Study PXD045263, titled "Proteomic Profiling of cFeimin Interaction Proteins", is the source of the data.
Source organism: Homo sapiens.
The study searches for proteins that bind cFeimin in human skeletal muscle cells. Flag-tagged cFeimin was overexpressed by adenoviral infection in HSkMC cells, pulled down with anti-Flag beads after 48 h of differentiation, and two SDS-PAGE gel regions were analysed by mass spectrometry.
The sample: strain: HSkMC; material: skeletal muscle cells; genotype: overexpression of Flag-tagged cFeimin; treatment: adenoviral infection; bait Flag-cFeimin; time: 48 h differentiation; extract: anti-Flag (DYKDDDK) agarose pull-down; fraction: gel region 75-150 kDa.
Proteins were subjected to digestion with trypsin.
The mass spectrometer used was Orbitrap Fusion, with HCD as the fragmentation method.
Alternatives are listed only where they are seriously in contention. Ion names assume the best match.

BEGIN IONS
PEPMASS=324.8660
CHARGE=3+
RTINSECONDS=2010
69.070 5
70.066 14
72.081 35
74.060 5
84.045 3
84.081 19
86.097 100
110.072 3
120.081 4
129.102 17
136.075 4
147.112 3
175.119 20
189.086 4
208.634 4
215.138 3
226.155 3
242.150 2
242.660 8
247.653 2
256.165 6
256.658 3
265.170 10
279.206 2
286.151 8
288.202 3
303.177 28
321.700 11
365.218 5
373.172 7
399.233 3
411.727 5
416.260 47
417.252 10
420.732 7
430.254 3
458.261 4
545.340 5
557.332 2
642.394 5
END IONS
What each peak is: 175.119 [y1] | 303.177 [y2] | 416.260 [y3] | 208.634 [y3++] | 430.254 [y7++] | 458.261 [b4] | 557.332 [b5] | 286.151 [y2-NH3] | 399.233 [y3-NH3] | 242.150 [LQ internal] | 72.081 [imm(V)] | 74.060 [imm(T)] | 84.045 [imm(Q-NH3)] | 84.081 [imm(K-NH3)] | 86.097 [imm(L/I)]
Peptide call: IKDTVLQR (0.75) or ISKEVLAGR (0.25)